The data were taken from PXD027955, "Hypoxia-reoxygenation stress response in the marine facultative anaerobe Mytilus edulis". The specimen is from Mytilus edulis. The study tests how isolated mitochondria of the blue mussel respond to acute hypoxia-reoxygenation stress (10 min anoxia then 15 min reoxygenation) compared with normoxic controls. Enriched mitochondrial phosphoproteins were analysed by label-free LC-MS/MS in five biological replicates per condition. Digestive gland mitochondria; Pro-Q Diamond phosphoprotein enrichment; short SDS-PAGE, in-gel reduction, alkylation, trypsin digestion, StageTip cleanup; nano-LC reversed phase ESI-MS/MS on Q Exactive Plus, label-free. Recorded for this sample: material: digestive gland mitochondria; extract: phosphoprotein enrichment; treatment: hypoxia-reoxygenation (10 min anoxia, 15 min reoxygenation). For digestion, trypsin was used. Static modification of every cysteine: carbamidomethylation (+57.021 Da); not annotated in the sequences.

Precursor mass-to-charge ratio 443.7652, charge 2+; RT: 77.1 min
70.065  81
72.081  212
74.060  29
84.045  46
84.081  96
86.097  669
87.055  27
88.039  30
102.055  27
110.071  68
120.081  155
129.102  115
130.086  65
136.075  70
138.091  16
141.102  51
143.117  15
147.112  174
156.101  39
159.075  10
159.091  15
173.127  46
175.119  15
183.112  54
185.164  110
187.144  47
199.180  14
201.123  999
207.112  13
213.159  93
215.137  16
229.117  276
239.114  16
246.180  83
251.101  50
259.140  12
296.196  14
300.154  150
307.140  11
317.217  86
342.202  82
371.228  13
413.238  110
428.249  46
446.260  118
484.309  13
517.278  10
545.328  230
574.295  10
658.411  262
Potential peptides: {"DLLVEAVK": 0.99}
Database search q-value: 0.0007
Species: Mytilus edulis
Residues the ladder does not order: D1-L2
Fragment matches:
147.11  y1
246.18  y2
317.22  y3
446.26  y4
545.33  y5
658.41  y6
229.12  b2
342.20  b3
129.10  y1-H2O
130.09  y1-NH3
428.25  y4-H2O
88.04  a1
201.12  a2
185.16  int. LV-CO
213.16  int. LV
300.15  int. VEA
413.24  int. LVEA
72.08  V immonium
84.05  E-H2O immonium
84.08  K-NH3 immonium
86.10  L/I immonium
102.06  E immonium